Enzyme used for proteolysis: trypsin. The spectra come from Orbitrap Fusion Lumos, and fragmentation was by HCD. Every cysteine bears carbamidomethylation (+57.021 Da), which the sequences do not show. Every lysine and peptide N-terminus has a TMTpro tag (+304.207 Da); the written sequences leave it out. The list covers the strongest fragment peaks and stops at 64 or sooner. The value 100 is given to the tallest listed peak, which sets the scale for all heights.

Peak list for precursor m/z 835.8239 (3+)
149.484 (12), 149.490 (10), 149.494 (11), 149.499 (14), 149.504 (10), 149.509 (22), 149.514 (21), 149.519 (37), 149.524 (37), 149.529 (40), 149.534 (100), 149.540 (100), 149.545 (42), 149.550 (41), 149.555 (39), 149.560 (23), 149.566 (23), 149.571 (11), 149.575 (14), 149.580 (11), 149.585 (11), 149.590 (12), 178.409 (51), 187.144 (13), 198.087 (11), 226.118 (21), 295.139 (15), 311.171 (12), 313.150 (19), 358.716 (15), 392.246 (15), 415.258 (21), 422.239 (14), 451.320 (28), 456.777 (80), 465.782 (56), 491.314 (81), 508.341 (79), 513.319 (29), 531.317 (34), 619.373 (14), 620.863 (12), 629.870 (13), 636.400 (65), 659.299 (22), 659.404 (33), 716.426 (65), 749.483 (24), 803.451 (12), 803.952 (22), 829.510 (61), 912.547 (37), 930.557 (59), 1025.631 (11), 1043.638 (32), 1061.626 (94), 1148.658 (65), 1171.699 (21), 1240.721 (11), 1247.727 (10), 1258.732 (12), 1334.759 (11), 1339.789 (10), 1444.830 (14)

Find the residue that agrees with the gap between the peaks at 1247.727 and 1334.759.
The peaks are 87.032 apart, matching serine (S) with residue mass 87.032.

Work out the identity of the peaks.
451.320 is y1 +K; 508.341 is y2 +G; 636.400 is y3 +Q; 749.483 is y4 +L; 1061.626 is y7 +PQS; 531.317 is y7++; 1148.658 is y8 +S; 1247.727 is y9 +V; 1334.759 is y10 +S; 392.246 is b1 +S; 491.314 is b2 +V; 659.404 is b4 +PA; 716.426 is b5 +G; 829.510 is b6 +L; 930.557 is b7 +T; 1043.638 is b8 +L; 1171.699 is b9 +Q; 1258.732 is b10 +S; 1444.830 is b12 +VS; 619.373 is y3-NH3; 912.547 is b7-H2O; 1025.631 is b8-H2O; 1240.721 is b10-H2O; 1339.789 is b11-H2O; 226.118 is internal-PQ; 295.139 is internal-SPQ-H2O; 313.150 is internal-SPQ

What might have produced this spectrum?
SVPAGLTLQSVSPQSLQGK [0.99]

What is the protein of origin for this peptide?
Pleckstrin homology domain-containing family A member 5 (PLEKHA5, Q9HAU0), residues 596 to 614.

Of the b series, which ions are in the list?
b1, b2, b4, b5, b6, b7, b8, b9, b10 and b12.

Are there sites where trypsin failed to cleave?
None present.

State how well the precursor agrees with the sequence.
The expected m/z is 835.8226, making the error +1.6 ppm.